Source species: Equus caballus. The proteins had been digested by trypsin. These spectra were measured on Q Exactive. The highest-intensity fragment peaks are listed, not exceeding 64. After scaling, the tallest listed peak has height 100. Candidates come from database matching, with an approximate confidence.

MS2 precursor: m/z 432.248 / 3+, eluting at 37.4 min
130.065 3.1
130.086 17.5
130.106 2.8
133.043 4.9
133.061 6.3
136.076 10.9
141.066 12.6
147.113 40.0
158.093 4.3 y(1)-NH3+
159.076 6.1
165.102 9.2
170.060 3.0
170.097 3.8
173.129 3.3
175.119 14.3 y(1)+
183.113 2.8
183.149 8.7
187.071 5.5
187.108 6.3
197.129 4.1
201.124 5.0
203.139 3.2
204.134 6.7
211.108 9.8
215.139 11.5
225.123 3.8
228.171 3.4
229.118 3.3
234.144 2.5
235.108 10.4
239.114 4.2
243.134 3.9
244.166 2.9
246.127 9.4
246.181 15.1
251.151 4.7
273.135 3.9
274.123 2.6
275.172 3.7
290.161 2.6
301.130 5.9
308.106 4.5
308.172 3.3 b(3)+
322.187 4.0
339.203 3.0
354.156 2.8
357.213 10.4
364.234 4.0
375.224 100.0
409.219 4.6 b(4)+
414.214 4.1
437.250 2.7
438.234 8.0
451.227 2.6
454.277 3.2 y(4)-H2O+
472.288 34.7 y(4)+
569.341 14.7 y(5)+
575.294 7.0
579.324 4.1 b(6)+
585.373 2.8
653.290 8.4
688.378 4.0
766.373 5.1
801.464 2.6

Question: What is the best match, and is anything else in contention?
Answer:
1. GIHTLGFPPTVR: 0.99

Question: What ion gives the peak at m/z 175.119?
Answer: The peak at m/z 175.119 comes from y(1)+, that is, the last residue (R), charge 1+.